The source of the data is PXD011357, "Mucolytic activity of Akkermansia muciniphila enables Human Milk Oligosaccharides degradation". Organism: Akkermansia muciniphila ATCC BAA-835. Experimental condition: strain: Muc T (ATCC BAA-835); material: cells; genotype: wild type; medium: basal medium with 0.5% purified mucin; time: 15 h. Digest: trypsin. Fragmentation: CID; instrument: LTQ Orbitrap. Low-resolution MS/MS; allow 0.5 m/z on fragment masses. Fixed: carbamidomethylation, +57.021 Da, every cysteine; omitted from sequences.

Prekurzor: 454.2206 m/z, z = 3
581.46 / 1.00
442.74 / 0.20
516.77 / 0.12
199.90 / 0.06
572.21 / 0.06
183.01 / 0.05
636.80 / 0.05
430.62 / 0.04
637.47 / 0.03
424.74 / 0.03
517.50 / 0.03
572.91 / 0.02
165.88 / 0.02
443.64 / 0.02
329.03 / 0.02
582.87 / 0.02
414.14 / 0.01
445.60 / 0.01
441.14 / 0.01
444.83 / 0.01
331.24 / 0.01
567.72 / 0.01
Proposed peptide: AQEEGRTEEVGR, 0.90
Mods: none | Elemental formula: C53H89N19O23 | Calculated monoisotopic mass: 1359.6379 Da | Error: +1.5 ppm | Bonds covered: 3 of 11 | Order not shown by the fragments: E4-R12
Peak identities:
m/z 183.01: b2-NH3
m/z 199.90: b2
m/z 430.62: y11³⁺
m/z 516.77: y9²⁺
m/z 581.46: y10²⁺